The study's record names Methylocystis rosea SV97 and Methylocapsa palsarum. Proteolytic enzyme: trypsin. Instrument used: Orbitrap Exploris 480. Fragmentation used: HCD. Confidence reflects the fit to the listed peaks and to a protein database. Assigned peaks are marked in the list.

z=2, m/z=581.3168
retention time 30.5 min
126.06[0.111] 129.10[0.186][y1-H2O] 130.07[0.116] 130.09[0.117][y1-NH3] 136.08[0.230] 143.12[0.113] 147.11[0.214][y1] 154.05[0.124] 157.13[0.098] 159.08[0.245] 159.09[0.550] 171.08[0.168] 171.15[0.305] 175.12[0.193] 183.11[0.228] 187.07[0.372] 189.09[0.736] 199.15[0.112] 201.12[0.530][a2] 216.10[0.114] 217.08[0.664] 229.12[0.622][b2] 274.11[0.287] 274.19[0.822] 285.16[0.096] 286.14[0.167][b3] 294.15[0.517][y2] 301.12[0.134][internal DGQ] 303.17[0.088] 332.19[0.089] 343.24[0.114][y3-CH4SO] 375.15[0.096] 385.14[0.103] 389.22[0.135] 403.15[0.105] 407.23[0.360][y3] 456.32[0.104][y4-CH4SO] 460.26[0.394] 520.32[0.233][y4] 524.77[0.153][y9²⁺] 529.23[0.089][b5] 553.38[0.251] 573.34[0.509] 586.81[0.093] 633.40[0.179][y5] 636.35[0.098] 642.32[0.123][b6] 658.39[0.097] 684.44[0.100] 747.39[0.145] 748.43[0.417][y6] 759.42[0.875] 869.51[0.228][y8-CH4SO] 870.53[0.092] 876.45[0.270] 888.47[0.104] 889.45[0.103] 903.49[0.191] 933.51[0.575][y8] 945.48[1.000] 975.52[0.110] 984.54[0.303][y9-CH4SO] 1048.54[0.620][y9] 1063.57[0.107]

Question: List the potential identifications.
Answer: IDGQDLLIM[+15.9949]K (near certain)

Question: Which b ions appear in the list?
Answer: b2, b3, b5 and b6.

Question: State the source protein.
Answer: Co-chaperonin GroES (groES, A0A1I3WUG5, Methylocapsa palsarum), residues 92 to 101.

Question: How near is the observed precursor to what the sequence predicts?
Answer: Error in ppm: +6.8 (calculated m/z 581.3128).

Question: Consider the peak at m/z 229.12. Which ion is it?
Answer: The peak at m/z 229.12 belongs to b2, i.e. the first 2 residues (ID), charge 1+.